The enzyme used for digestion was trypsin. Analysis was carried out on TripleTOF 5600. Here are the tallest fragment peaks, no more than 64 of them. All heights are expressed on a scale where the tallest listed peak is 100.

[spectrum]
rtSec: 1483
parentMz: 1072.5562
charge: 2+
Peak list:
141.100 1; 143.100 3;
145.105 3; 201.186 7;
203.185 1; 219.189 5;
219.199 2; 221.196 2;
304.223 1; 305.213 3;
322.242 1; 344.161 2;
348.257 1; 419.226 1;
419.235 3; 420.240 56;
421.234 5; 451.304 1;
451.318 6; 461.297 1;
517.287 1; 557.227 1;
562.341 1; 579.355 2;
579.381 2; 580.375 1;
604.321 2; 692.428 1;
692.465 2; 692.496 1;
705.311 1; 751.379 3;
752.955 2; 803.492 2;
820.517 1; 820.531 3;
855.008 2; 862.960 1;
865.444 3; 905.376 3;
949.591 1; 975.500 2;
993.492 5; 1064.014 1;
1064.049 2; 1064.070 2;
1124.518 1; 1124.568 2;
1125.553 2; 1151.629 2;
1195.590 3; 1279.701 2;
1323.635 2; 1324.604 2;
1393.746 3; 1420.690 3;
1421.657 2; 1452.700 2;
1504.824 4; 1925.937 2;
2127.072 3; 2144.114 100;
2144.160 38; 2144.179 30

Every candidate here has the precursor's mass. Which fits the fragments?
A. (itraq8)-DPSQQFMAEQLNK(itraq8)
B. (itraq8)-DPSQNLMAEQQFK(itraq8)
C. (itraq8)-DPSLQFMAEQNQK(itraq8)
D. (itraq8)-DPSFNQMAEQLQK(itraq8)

(D)

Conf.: 99%
Assignments: 305.213 = cleaved tag | 420.240 = b1 | 451.318 = y1 | 517.287 = b2 | 562.341 = y2-NH3 | 579.381 = y2 | 580.375 = y2+i | 604.321 = b3 | 692.465 = y3 | 705.311 = internal PSFNQM | 751.379 = b4 | 803.492 = y4-NH3 | 820.517 = y4 | 862.960 = y12²⁺ | 865.444 = b5 | 949.591 = y5 | 975.500 = b6-H2O | 993.492 = b6 | 1064.049 = prec-NH3²⁺ | 1124.518 = b7 | 1151.629 = y7 | 1195.590 = b8 | 1279.701 = y8 | 1324.604 = b9 | 1393.746 = y9 | 1452.700 = b10 | 2144.114 = prec